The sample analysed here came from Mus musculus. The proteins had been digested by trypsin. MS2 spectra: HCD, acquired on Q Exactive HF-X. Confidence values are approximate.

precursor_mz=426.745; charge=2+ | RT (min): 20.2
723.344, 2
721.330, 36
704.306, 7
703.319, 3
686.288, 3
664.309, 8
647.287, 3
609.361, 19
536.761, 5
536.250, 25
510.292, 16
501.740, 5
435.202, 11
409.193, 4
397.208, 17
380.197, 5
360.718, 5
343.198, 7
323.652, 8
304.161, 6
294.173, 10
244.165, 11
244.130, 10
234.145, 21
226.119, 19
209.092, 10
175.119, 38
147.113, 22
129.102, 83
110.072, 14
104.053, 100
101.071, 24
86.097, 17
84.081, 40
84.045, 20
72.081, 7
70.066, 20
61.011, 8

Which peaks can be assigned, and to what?
147.113 y1 | 234.145 y2 | 397.208 y3 | 510.292 y4 | 609.361 y5 | 244.130 b2 | 343.198 b3 | 129.102 y1-H2O | 360.718 y6-NH3(2+) | 226.119 b2-H2O | 72.081 imm. V | 84.081 imm. K-NH3 | 86.097 imm. L/I

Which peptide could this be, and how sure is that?
* DKVIYSK: highly likely
Probable second peptide in the scan: MGQTMER, charge 2, m/z 426.69; its peaks: 175.119 y1 | 304.161 y2 | 435.202 y3 | 536.250 y4 | 664.309 y5 | 721.330 y6